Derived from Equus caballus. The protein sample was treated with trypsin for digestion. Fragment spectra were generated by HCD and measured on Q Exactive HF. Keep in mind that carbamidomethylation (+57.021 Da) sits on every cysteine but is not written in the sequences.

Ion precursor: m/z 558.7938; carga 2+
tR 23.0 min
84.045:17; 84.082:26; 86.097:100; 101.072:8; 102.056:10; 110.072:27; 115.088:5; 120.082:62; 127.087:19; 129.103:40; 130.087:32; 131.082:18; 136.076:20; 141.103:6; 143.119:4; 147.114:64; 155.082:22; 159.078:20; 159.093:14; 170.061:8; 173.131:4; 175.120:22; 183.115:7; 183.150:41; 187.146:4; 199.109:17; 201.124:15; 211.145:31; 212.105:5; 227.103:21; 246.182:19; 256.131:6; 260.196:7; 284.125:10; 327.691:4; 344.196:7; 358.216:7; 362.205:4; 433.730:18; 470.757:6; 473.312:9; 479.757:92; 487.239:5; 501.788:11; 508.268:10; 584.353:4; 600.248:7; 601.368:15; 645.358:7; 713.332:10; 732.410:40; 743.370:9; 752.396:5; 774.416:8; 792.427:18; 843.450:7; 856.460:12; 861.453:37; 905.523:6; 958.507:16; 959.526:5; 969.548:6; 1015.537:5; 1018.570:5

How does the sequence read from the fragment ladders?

Precursor neutral mass is 1115.573 Da (m/z 558.7938, charge state 2+).

y series (read from the C-terminus; start 19.018, water plus a proton):
y1 147.114: +128.096 = K
y2 246.182: +99.068 = V
y4 473.312: +227.130 = a gap that could be A + R, or L/I + N, or Q + V
y5 601.368: +128.056 = Q
y6 732.410: +131.042 = M
y7 861.453: +129.043 = E
y8 958.507: +97.054 = P
y9 1015.537: +57.030 = G
Mass difference, last y ion to MH+: 101.04 = T

b series, read from the N-terminus, beginning at a proton (1.007):
b2 159.078: +158.071 = a gap that could be A + S, or G + T
b3 256.131: +97.053 = P

Reading, N- to C-terminus: TGPEMQ<227.130>VK (unresolved stretches are given as masses).

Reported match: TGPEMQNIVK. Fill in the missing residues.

The gap of 227.130 is NI, calculated 227.127.
The whole peptide comes to 1115.564 Da, against 1115.573 measured.

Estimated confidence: almost certain, 99%
Peaks accounted for: 84.045 = immonium E-H2O, 84.082 = immonium K-NH3, 86.097 = immonium L/I, 101.072 = immonium Q, 102.056 = immonium E, 127.087 = int GP-CO, 129.103 = y1-H2O, 130.087 = y1-NH3, 131.082 = a2, 147.114 = y1, 155.082 = int GP, 159.078 = b2, 199.109 = int PE-CO, 227.103 = int PE, 246.182 = y2, 256.131 = b3, 284.125 = int GPE, 470.757 = y8-H2O(2+), 473.312 = y4, 479.757 = y8(2+), 487.239 = int MQNI, 508.268 = y9(2+), 600.248 = int PEMQN, 601.368 = y5, 713.332 = int PEMQNI, 732.410 = y6, 843.450 = y7-H2O, 861.453 = y7, 958.507 = y8, 1015.537 = y9